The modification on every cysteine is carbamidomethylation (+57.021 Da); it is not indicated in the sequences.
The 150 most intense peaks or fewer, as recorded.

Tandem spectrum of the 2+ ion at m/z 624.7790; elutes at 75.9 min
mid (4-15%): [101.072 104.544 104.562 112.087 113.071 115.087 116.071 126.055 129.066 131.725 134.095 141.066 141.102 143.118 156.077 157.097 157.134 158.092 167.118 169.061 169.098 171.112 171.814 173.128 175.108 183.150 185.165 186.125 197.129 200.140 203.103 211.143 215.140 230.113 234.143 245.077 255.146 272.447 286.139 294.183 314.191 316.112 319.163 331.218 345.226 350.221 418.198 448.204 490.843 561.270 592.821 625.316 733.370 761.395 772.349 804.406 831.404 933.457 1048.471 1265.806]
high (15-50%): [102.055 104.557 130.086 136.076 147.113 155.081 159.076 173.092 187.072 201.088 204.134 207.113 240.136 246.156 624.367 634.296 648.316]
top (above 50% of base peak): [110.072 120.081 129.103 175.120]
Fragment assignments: 175.120 = y1, 246.156 = y2, 634.296 = y5, 733.370 = y6, 804.406 = y7, 933.457 = y8, 1048.471 = y9, 201.088 = b2, 316.112 = b3, 158.092 = y1-NH3, 173.092 = a2, 102.055 = imm(E), 112.087 = imm(R-NH3)
Candidate: AEDEAVICDAR
Certainty: 0.99
Modifications: only the fixed ones; Calculated mass: 1247.5452 Da; Mass error: -1.4 ppm; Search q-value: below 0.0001; From protein: Wzt C-terminal domain protein (L490_4989, A0ABR4RG20); Location: 346-356; Organism: Bordetella bronchiseptica; Residues the ladder does not order: A1-E2, I7-D9

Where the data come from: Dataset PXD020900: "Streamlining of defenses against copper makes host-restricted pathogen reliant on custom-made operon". Organism(s): Bordetella bronchiseptica. Experimental condition: material: cells; medium: Stainer-Scholte medium. The proteins had been digested by trypsin. Tandem mass spectra were obtained on Q Exactive.